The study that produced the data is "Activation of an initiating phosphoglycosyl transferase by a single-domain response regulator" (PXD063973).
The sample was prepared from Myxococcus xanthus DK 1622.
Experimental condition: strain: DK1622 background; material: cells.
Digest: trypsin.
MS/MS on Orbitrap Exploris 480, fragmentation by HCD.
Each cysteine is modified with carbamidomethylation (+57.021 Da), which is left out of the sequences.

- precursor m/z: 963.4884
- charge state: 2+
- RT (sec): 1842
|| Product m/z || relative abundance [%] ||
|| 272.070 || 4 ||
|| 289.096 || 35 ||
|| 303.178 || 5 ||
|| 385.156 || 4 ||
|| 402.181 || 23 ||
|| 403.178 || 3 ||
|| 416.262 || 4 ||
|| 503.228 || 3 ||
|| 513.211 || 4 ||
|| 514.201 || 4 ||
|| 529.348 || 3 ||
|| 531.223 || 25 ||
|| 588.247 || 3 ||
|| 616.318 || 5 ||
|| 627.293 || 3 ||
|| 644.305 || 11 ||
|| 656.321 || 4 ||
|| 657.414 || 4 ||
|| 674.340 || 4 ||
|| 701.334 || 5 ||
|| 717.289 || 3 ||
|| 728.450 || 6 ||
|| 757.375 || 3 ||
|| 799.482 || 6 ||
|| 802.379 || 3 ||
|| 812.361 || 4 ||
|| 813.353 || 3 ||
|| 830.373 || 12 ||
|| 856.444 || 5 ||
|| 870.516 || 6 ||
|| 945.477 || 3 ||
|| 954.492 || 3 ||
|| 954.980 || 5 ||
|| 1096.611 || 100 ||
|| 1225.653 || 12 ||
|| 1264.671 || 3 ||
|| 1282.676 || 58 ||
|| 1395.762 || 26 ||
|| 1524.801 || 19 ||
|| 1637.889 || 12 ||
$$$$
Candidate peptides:
1. CQLELGEPEAAAQLLQR | confident, 99%
Modified residues: only the fixed ones | Elemental formula: C81H136N24O28S | Matched intensity: 91% | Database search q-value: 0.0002 | Protein: Tetratricopeptide repeat protein (MXAN_3218, Q1D7F6) | Residues: 82-98 | Species: Myxococcus xanthus
Peak annotations: 272.070 [b_2-NH3], 289.096 [b_2], 303.178 [y_2], 385.156 [b_3-NH3], 402.181 [b_3], 416.262 [y_3], 503.228 [a_4], 513.211 [b_4-H2O], 514.201 [b_4-NH3], 529.348 [y_4], 531.223 [b_4], 644.305 [b_5], 701.334 [b_6], 728.450 [y_6], 799.482 [y_7], 802.379 [a_7], 812.361 [b_7-H2O], 813.353 [b_7-NH3], 830.373 [b_7], 870.516 [y_8], 954.492 [precursor-H2O++], 954.980 [precursor-NH3++], 1096.611 [y_10], 1225.653 [y_11], 1264.671 [y_12-H2O], 1282.676 [y_12], 1395.762 [y_13], 1524.801 [y_14], 1637.889 [y_15]